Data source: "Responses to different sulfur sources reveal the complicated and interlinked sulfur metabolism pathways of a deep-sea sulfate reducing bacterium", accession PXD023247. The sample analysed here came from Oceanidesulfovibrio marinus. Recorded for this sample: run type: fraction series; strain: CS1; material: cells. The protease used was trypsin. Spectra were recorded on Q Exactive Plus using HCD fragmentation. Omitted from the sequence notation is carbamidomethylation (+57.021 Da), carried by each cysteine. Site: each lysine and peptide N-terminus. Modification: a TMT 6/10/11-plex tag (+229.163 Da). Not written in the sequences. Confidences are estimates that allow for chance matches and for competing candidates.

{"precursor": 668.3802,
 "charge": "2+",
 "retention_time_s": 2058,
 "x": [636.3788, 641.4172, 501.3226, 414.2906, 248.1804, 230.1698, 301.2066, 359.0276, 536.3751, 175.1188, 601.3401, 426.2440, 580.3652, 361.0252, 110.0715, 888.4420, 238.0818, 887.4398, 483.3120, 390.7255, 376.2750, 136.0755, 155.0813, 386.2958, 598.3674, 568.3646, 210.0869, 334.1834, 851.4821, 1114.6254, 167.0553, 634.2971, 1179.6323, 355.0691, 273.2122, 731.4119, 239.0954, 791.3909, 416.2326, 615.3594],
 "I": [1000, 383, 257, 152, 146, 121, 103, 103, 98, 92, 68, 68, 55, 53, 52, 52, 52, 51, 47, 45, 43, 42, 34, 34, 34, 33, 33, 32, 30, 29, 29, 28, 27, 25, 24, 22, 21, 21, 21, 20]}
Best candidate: GETLTLGM[Oxidation]LR
Confidence: leaning, 75%
Observed mass: 1334.746 Da
Fragment ions:
ion	m/z
y1+ +R	175.1188
b2+ +GE	416.2326
b5+ +TLT	731.4119
p-CH4SO++	636.3788
tag ion	230.1698